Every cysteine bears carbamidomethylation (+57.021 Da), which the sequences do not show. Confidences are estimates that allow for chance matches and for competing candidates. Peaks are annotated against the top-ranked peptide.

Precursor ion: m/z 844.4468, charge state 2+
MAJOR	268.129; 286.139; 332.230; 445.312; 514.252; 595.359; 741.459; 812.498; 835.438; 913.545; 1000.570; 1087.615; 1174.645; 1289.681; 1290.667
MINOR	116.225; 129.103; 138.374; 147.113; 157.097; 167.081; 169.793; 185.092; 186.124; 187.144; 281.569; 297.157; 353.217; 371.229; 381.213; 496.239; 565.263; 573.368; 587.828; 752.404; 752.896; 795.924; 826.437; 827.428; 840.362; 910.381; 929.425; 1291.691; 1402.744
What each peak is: 147.11 is y1 +K, 332.23 is y3 +GK, 445.31 is y4 +L, 573.37 is y5 +Q, 741.46 is y7 +PA, 812.50 is y8 +A, 913.55 is y9 +T, 1000.57 is y10 +S, 1087.62 is y11 +S, 1174.65 is y12 +S, 587.83 is y12²⁺, 1289.68 is y13 +D, 1402.74 is y14 +L, 752.40 is y15²⁺ +T, 795.92 is y16²⁺ +S, 185.09 is b2 +PS, 286.14 is b3 +T, 514.25 is b5 +LD, 129.10 is y1-H2O, 167.08 is b2-H2O, 268.13 is b3-H2O, 381.21 is b4-H2O, 496.24 is b5-H2O, 929.43 is b10-H2O, 157.10 is a2, 835.44 is precursor-H2O²⁺, 186.12 is int GK, 297.16 is int PAQ, 595.36 is int PAQLGK
Peptide candidates: {"PSTLDSSSTAPAQLGKK": 0.99}
Modified residues: none
Formula: C71H122N20O27
Calculated mass: 1686.8788 Da
Mass error: +0.1 ppm
Explained intensity: 83%
Cleavages seen: 14 of 16
Protein: Signal recognition particle receptor subunit beta (SRPRB, Q9Y5M8)
Position in protein: 212-228
Order taken from the database: P11-A12, G15-K16

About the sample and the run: The analysed material came from Homo sapiens. Fragmentation type: HCD.